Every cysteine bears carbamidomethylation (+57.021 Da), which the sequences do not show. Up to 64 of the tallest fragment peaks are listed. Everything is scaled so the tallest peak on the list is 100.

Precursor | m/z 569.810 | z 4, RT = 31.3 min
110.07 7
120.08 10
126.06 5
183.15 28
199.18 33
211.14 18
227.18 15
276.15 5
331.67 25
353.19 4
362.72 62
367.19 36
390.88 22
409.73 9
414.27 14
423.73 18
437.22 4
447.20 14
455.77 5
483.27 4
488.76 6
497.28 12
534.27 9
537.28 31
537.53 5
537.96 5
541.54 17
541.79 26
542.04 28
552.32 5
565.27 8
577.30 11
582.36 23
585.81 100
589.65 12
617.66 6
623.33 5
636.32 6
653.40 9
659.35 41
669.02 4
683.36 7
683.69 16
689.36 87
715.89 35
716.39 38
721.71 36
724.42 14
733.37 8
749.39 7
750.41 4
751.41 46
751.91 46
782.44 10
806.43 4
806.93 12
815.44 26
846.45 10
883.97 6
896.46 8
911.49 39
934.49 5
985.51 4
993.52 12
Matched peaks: 110.07 immonium H, 120.08 immonium F, 183.15 a2, 211.14 b2, 362.72 y6++, 390.88 y10+++, 423.73 b8++, 437.22 internal PTTH, 447.20 internal PPHD, 488.76 y8++, 497.28 y4, 534.27 internal PPTTH, 537.28 y9++, 541.54 y19++++, 541.79 y19++++ isotope, 542.04 y19++++ 2nd isotope, 565.27 internal PTTHQ, 577.30 y10-NH3++, 585.81 y10++, 589.65 y15+++, 623.33 y16+++, 659.35 y11++, 669.02 b18+++, 689.36 y18+++, 715.89 y12++, 716.39 y12++ isotope, 721.71 y19+++, 724.42 y6, 751.41 y13++, 751.91 y13++ isotope, 806.43 y14-H2O++, 806.93 y14-NH3++, 815.44 y14++, 846.45 b8, 883.97 y15++, 934.49 y16++
Putative IDs: {"IPPTTHQALFPPHDARPQPR": "confident, 99%"}
Formula: C103H158N32O27; Calculated monoisotopic mass: 2275.1974 Da; Intensity explained: 72%; Backbone bonds with an ion: 14 of 19; Protein match: Stabilizer of axonemal microtubules 5 (SAXO5, Q8NA69); Protein positions: 167-186; Precursor neutral mass: 2275.211 Da

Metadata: The sample was prepared from Homo sapiens. Proteolysis was carried out with trypsin. The fragmentation method was HCD.